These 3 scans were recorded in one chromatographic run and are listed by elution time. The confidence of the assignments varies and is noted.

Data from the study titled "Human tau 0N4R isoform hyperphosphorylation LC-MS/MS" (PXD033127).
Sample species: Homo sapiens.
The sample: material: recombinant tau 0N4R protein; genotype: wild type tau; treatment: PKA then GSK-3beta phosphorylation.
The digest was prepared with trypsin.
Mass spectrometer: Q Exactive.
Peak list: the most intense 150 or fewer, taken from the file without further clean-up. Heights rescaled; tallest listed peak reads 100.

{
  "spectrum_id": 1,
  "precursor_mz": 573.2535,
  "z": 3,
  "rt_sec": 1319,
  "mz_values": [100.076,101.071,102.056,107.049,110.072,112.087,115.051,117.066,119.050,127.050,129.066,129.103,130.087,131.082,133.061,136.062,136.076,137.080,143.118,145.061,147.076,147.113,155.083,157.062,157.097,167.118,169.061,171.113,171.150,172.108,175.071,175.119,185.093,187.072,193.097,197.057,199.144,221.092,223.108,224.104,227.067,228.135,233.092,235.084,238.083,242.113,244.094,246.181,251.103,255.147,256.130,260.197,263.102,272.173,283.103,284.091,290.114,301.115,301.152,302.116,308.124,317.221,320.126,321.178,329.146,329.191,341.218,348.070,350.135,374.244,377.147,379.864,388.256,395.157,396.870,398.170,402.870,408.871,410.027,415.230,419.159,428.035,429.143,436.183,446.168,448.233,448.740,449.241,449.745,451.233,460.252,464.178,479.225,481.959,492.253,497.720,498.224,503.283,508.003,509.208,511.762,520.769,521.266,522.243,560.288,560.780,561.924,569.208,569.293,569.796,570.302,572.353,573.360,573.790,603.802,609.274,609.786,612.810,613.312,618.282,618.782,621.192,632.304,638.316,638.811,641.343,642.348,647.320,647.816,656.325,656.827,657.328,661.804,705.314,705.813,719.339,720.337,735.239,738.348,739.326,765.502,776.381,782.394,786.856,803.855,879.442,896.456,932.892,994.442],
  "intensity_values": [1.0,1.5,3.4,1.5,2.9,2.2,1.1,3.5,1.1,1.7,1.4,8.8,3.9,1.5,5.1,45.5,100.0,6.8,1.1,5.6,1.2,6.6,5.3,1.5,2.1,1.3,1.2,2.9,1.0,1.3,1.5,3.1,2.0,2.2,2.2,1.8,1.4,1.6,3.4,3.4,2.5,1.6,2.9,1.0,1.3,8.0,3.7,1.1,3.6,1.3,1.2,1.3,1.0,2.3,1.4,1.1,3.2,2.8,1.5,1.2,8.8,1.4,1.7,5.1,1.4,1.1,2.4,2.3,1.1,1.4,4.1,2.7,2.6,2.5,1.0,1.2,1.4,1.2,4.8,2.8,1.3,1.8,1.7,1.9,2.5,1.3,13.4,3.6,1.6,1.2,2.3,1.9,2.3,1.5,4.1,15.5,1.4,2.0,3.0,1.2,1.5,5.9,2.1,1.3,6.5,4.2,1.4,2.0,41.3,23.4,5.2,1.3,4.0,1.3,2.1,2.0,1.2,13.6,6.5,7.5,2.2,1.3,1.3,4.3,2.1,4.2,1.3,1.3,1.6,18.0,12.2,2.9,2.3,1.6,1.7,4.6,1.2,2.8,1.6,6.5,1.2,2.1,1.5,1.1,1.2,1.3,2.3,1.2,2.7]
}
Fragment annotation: y1 +R = 175.12; y6 = 739.33; y9 +PGT = 994.44; y12^2 +PGS = 618.28; y13^2 +S = 661.80; y14^2 +S = 705.31; b2 +SG = 145.06; b3 +Y = 308.12; b4 +S = 395.16; y6-H3PO4 = 641.34; y6-H3PO4^2 = 321.18; y9-H3PO4^2 = 448.74; y10-H3PO4^2 = 492.25; y11-H3PO4^2 = 520.77; y12-H3PO4^2 = 569.29; y12-H2O^2 = 609.27; y13-H3PO4^2 = 612.81; y14-H3PO4^2 = 656.33; b2-H2O = 127.05; b3-H2O = 290.11; b4-H2O = 377.15; b5-H2O = 464.18; a2 = 117.07; SS-CO internal = 147.08; PG internal = 155.08; SS-H2O internal = 157.06; SP-CO internal = 157.10; SS internal = 175.07; SP internal = 185.09; GY-CO internal = 193.10; GY internal = 221.09; YS-CO internal = 223.11; SPG-H2O internal = 224.10; YS-H2O internal = 233.09; SPG internal = 242.11; YS internal = 251.10; PGT internal = 256.13; SSPG internal = 329.15; imm R-NH3 = 112.09; imm Y = 136.08; imm Y iso1 = 137.08; y9-H3PO4^2 iso1 = 449.24; y9-H3PO4^2 iso2 = 449.75; y11-H3PO4^2 iso1 = 521.27; y12-H3PO4^2 iso1 = 569.80; y12-H3PO4^2 iso2 = 570.30; y13-H3PO4^2 iso1 = 613.31; y12^2 iso1 = 618.78; y6-H3PO4 iso1 = 642.35; y14-H3PO4^2 iso1 = 656.83; y14-H3PO4^2 iso2 = 657.33; y14^2 iso1 = 705.81
Rank 1: SGYSSPGSPGTPGSRS[+79.9663]R as its M+1 isotope - 50%; alternatively SGYSSPGSPGTPGS[+79.9663]RSR as its M+1 isotope - 45%
Organism: Homo sapiens
Observed mass: 1716.739 Da (M+1 peak)

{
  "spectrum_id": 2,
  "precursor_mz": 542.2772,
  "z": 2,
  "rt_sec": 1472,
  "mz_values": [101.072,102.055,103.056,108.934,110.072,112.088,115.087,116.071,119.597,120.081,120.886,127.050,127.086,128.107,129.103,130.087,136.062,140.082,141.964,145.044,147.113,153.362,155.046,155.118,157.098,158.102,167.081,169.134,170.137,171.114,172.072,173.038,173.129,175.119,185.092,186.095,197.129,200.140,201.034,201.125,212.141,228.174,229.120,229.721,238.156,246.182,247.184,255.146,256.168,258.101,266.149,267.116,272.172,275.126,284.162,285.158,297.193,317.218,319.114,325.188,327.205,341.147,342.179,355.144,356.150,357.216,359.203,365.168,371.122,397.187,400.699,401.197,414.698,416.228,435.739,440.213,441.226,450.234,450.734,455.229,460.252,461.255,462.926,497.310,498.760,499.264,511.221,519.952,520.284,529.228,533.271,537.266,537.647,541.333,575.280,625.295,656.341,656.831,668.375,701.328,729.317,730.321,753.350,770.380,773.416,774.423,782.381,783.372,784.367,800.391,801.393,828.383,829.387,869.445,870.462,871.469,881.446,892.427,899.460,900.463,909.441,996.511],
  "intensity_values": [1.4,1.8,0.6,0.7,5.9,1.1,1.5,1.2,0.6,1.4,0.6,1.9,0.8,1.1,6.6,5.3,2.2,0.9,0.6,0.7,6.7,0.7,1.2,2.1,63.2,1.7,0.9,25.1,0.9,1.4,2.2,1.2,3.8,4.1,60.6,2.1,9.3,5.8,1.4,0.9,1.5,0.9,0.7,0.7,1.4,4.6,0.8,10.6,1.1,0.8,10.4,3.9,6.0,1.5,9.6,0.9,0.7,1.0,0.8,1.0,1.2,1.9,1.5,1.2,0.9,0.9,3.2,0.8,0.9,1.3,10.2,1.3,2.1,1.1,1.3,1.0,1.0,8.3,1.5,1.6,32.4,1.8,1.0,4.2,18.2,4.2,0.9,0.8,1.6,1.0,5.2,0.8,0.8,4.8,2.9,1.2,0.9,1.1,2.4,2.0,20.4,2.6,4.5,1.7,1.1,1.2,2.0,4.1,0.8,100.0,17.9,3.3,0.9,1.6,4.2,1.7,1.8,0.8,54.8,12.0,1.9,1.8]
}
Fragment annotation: y1 +R = 175.12; y2 +P = 272.17; y3 +S = 359.20; y4 +T = 460.25; y5 +D = 575.28; y7 +S[-18.0106]G = 701.33; y8 +V = 800.39; y8^2 = 400.70; y9 +V = 899.46; y9^2 = 450.23; y10 +P = 996.51; y10^2 = 498.76; b2 +SP = 185.09; b3 +V = 284.16; b10 = 909.44; y2-NH3 = 255.15; y3-NH3 = 342.18; y8-H2O = 782.38; y8-NH3 = 783.37; y9-H2O = 881.45; y9-H2O^2 = 441.23; b2-H2O = 167.08; b3-H2O = 266.15; a2 = 157.10; a3 = 256.17; p-H2O^2 = 533.27; S[-18.0106]G internal = 127.05; PV-CO internal = 169.13; PV internal = 197.13; VVS[-18.0106]G internal = 325.19; VS[-18.0106]GD internal = 341.15; PVVS[-18.0106]GD internal = 537.27; imm R-NH3 = 112.09; a2 iso1 = 158.10; PV-CO internal iso1 = 170.14; b2 iso1 = 186.10; y8^2 iso1 = 401.20; y9^2 iso1 = 450.73; y4 iso1 = 461.26; y10^2 iso1 = 499.26; y8 iso1 = 801.39; y9 iso1 = 900.46
Rank 1: SPVVS[-18.0106]GDTSPR - 45%; alternatively SPVVSGD[-18.0106]TSPR - 40%
Organism: Homo sapiens
Observed mass: 1082.540 Da

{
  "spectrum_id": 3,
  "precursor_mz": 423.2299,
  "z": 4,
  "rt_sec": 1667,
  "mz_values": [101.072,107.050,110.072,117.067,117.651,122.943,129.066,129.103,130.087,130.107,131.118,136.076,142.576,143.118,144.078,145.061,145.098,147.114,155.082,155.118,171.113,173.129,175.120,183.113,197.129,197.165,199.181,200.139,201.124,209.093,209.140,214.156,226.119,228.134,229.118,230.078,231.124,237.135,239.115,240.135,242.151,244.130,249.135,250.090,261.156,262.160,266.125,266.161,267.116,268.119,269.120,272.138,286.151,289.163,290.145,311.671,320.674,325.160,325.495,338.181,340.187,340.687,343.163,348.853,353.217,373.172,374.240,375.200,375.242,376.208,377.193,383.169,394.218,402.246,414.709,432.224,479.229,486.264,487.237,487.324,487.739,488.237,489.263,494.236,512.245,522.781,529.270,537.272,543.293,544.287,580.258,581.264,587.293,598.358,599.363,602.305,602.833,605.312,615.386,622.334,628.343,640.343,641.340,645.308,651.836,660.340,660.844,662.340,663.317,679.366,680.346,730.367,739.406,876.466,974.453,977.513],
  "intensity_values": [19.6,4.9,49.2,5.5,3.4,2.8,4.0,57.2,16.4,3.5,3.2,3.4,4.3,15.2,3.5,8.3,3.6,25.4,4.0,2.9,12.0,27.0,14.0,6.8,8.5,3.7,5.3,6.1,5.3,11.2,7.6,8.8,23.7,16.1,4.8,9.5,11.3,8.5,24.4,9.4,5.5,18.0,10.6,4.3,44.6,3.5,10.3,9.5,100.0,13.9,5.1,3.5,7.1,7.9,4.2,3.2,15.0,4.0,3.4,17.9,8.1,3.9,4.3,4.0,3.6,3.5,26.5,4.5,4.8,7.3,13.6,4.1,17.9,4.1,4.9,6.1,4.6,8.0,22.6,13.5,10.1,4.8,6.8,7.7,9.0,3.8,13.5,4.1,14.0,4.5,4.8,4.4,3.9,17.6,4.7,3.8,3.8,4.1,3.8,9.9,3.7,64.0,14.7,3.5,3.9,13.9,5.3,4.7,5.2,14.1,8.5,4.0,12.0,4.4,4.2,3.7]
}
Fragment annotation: y1 +K = 147.11; y6 = 543.29; y7 +P = 640.34; y7^2 = 320.67; y8 +V = 739.41; y9 +H = 876.47; y10 +T = 977.51; y10^2 = 489.26; y12^2 +NI = 602.83; y13^2 +D = 660.34; b2 +IG = 171.11; b5 +SLD = 486.26; y1-H2O = 129.10; y1-NH3 = 130.09; y13-NH3^2 = 651.84; b3-H2O = 240.14; b4-H2O = 353.22; b13-H2O^2 = 622.33; a2 = 143.12; THV internal = 338.18; LDN internal = 343.16; GSLD internal = 373.17; PGGGN[-17.0265]K internal = 494.24; imm H = 110.07; y1-H2O iso1 = 130.11; y13^2 iso1 = 660.84
Rank 1: IGSLDNITHVPGGGN[-17.0265]KK - 70%
Observed mass: 1688.890 Da